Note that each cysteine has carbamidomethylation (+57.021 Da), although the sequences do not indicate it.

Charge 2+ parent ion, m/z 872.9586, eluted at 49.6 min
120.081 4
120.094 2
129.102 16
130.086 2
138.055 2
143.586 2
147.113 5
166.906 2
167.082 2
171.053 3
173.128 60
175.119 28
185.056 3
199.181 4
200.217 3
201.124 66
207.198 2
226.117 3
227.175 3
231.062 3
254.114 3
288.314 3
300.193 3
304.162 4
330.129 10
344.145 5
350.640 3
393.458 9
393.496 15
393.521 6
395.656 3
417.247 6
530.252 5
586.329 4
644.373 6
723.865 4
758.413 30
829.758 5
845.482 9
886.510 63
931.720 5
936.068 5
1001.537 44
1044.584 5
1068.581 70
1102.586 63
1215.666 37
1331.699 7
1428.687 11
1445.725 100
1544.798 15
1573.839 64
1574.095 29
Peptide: SLVN[+0.9840]DLTDKNNLLER
Confidence in the match: 0.75
Other candidates: anything else (0.25)
Measured neutral mass: 1743.903 Da
Annotated peaks:
y1	175.119
y2	304.162
y3	417.247
y5	644.373
y6	758.413
y7	886.510
y8	1001.537
y9	1102.586
y10	1215.666
y12	1445.725
y13	1544.798
b2	201.124
b3	300.193
y12-NH3	1428.687
a2	173.128
int. LL-CO	199.181
int. LL	227.175
int. N[+0.9840]D	231.062
int. VN[+0.9840]D	330.129
int. N[+0.9840]DL	344.145

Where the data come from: Source organism: Schistosoma mansoni. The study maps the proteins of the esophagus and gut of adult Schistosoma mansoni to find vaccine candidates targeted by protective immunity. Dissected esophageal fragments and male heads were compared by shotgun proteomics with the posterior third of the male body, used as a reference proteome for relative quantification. Adult worms perfused from mice at 45 days, fixed in RNAlater, microdissected; sonicated, RapiGest denaturation, reduction/alkylation, trypsin digestion; nano-LC-MS/MS DDA on Q Exactive HF, Orbitrap Fusion (CID/HCD) or Q Exactive (geLC). Sample details: material: esophageal fragment; time: adult, 45 days after mouse infection. enzyme=trypsin.